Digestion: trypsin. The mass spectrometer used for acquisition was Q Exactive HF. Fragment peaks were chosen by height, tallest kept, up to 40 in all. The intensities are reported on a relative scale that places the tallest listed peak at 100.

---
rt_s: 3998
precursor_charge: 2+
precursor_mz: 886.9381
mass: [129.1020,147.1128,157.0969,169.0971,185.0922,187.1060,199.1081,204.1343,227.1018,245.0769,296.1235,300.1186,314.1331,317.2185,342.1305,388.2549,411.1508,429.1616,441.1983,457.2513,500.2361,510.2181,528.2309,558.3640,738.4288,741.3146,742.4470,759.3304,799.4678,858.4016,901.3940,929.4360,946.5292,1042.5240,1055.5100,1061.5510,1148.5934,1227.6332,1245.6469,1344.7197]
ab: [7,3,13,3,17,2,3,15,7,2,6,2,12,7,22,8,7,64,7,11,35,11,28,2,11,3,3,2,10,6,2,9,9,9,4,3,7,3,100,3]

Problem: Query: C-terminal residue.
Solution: K (lysine).

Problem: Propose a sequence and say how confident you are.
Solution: SPEDVPSDFGPSAVAIGK (confidence 99%)

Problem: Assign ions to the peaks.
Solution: y1 147.1128, y2 204.1343, y3 317.2185, y4 388.2549, y6 558.3640, y8 742.4470, y9 799.4678, y10 946.5292, y12 1148.5934, y13 1245.6469, y14 1344.7197, b2 185.0922, b3 314.1331, b4 429.1616, b5 528.2309, y1-H2O 129.1020, y2-NH3 187.1060, y13-H2O 1227.6332, b3-H2O 296.1235, b4-H2O 411.1508, b5-H2O 510.2181, a2 157.0969, a5 500.2361, PE-CO internal 199.1081, PE internal 227.1018, ED internal 245.0769, PSD internal 300.1186, PED internal 342.1305, PEDV internal 441.1983

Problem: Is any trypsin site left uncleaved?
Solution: No missed cleavages.

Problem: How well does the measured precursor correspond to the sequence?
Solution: We calculate m/z 886.9387, so the error is -0.7 ppm.

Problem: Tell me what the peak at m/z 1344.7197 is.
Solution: The peak at m/z 1344.7197 is y14: the last 14 residues (VPSDFGPSAVAIGK), charge 1+.

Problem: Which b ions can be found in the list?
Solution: b2, b3, b4 and b5.